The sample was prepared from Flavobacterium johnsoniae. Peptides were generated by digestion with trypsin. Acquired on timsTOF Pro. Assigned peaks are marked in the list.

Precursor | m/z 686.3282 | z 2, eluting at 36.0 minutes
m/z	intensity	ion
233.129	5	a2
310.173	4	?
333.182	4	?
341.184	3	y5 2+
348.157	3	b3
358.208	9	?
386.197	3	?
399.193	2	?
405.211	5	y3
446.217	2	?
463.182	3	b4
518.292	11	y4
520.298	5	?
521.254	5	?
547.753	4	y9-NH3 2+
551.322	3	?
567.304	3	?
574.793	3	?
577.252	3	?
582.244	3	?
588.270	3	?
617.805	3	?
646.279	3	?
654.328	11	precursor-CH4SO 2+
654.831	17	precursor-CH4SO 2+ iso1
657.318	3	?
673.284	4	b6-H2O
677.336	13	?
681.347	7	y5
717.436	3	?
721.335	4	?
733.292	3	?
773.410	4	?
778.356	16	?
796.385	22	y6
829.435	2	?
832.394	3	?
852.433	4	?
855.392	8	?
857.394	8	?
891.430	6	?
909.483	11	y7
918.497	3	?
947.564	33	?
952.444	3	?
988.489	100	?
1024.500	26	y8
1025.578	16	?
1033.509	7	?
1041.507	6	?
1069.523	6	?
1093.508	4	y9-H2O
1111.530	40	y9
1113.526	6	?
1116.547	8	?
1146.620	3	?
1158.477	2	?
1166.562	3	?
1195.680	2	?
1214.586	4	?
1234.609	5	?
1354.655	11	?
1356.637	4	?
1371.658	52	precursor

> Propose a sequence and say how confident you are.
#1 M[Oxidation]LSDLDYLETR (secure)

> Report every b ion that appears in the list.
b3 and b4.

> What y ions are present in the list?
y3, y4, y5, y6, y7, y8 and y9.

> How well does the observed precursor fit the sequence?
The calculated m/z is 686.3267, so the error is +2.2 ppm.